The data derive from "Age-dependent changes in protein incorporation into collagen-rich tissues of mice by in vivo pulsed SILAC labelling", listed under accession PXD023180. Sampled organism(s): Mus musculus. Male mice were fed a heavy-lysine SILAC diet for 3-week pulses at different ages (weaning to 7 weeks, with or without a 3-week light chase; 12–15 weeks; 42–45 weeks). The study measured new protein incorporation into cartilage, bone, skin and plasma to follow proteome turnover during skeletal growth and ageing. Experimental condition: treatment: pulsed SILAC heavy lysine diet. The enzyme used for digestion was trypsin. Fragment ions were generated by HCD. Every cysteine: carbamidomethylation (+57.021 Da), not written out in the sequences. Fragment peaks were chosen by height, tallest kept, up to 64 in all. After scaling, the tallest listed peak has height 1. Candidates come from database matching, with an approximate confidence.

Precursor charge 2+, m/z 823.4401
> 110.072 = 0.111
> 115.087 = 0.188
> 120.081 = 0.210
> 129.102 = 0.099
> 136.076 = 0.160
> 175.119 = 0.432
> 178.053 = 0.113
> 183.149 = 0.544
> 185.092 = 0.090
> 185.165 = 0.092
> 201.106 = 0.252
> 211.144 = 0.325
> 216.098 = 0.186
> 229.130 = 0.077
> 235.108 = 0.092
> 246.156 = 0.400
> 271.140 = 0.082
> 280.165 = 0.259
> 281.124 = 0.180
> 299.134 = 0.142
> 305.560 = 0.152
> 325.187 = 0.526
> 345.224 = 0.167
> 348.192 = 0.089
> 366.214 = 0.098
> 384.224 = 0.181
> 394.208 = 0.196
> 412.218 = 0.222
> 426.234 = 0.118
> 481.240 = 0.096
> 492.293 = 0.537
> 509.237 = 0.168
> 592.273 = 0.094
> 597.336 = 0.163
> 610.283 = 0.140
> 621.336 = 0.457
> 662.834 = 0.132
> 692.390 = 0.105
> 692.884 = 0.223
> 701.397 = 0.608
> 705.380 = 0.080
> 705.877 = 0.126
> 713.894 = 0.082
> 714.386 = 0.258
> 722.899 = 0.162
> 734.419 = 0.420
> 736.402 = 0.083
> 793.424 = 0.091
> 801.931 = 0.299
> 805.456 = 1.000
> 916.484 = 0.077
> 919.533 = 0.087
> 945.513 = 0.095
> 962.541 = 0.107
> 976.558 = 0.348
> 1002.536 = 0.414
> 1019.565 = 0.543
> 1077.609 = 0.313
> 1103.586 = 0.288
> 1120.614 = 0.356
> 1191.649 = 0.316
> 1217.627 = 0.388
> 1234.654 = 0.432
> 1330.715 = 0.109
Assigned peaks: 175.12 y1, 246.16 y2, 345.22 y3, 492.29 y4, 621.34 y5, 734.42 y6, 805.46 y7, 962.54 y8, 1019.57 y9, 1120.61 y10, 1234.65 y11, 722.90 y13²⁺, 299.13 b4, 412.22 b5, 229.13 y2-NH3, 945.51 y8-NH3, 1002.54 y9-NH3, 1103.59 y10-NH3, 1217.63 y11-NH3, 1330.72 y12-NH3, 713.89 y13-H2O²⁺, 714.39 y13-NH3²⁺, 281.12 b4-H2O, 394.21 b5-H2O, 509.24 b6-NH3, 610.28 b7-NH3, 271.14 a4, 384.22 a5, 183.15 internal PL-CO, 185.09 internal SP, 211.14 internal PL, 216.10 internal NT, 325.19 internal PLN, 426.23 internal PLNT, 120.08 F immonium
Rank 1: GGSPLNTGR[+0.9840]ALEFVAR [high, 90%]
Modified residues: citrullination on R9 | Error: +4.4 ppm | Share of listed intensity explained: 67% | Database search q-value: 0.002 | Source protein: Collagen alpha-3(VI) chain (Col6a3, E9PWQ3)